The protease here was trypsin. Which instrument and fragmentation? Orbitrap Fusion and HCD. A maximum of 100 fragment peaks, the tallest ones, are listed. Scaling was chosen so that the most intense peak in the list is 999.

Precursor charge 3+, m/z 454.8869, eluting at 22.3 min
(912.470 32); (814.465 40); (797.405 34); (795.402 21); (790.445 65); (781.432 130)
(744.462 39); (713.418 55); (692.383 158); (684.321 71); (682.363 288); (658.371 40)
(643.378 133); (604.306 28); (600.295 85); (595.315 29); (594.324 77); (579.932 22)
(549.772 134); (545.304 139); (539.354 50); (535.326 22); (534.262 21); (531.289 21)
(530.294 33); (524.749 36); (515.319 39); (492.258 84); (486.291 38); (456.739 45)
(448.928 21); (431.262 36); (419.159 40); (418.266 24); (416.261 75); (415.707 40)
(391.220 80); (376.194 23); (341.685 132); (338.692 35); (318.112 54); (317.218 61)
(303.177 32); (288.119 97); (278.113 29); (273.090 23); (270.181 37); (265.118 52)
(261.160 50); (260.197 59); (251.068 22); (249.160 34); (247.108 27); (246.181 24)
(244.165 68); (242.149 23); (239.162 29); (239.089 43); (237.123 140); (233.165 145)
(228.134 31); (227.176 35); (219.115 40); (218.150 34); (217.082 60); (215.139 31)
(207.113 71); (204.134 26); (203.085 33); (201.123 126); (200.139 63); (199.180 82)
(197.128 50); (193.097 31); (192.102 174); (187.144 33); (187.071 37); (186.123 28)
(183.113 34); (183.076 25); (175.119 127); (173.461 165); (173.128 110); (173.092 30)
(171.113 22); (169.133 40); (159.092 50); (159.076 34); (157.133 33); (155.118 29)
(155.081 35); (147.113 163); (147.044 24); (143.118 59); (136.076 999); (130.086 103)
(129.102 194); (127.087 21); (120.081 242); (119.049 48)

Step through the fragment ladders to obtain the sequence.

The precursor at m/z 454.8869 with charge 3+ has a neutral mass of 1361.639 Da.

y series from the C-terminal end, starting value H2O + H+ (19.018):
y1 175.119: +156.101 = R
y2 303.177: +128.058 = Q
y3 416.261: +113.084 = L/I
y4 545.304: +129.043 = E
y5 682.363: +137.059 = H
y6 781.432: +99.069 = V
y7 912.470: +131.038 = M
Gap from the last y ion to MH+: 450.18 = an unassigned stretch

So far the sequence reads [gap 450.18]MVHELQR, with masses in place of the unread parts. I and L are not distinguished.

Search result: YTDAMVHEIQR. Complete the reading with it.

450.18 Da is YTDA, whose residues add up to 450.175.
Peptide mass: 1361.640 Da (calculated).

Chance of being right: 0.99
Annotated peaks:
imm. Y	136.076
y1	175.119
a2	237.123
b2-H2O	247.108
b2	265.118
internal TDA	288.119
y2	303.177
internal DAM	318.112
y5++	341.685
y6++	391.220
y3	416.261
internal TDAM	419.159
y7++	456.739
y8++	492.258
y4	545.304
y9++	549.772
y10++	600.295
y5	682.363
y6	781.432
y7	912.470